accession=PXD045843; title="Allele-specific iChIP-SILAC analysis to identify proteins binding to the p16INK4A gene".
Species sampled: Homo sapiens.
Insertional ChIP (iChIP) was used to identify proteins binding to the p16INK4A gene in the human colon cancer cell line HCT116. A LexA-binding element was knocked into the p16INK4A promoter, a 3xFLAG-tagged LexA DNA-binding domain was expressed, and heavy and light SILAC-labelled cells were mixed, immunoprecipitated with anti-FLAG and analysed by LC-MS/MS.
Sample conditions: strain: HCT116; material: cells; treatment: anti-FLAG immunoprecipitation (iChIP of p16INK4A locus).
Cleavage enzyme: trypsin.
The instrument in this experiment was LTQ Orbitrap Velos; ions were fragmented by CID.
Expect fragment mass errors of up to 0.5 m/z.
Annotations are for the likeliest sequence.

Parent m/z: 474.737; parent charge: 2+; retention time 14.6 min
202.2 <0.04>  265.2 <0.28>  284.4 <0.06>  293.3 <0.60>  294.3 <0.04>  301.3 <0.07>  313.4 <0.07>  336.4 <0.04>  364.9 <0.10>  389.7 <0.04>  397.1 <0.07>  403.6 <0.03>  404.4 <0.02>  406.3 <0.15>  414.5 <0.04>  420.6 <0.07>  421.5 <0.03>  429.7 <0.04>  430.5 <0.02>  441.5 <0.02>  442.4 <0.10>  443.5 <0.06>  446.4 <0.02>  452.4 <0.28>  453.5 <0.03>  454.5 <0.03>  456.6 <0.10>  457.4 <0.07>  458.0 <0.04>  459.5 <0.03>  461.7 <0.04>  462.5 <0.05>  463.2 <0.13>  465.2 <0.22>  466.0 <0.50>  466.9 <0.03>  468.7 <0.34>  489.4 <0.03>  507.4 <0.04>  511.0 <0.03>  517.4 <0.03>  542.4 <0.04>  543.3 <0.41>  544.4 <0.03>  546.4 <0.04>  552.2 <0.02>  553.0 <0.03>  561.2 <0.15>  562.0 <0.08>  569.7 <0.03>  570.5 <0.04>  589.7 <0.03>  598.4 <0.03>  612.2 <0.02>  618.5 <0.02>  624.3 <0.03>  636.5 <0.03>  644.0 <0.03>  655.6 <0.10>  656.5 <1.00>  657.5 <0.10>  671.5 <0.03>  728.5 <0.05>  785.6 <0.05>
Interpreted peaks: 313.4 is y2 +QR[Label:13C(6)15N(4)]; 442.4 is y3 +E; 543.3 is y4 +T; 656.5 is y5 +I; 785.6 is y6 +E; 293.3 is b2 +YE; 406.3 is b3 +I; 507.4 is b4 +T; 636.5 is b5 +E; 489.4 is b4-H2O; 265.2 is a2; 466.0 is p-H2O++; 544.4 is y4 isotope; 657.5 is y5 isotope
Candidates, best first:
1. YEITEQR[Label:13C(6)15N(4)]: very strong, 98%
Cleavages seen: 5 of 6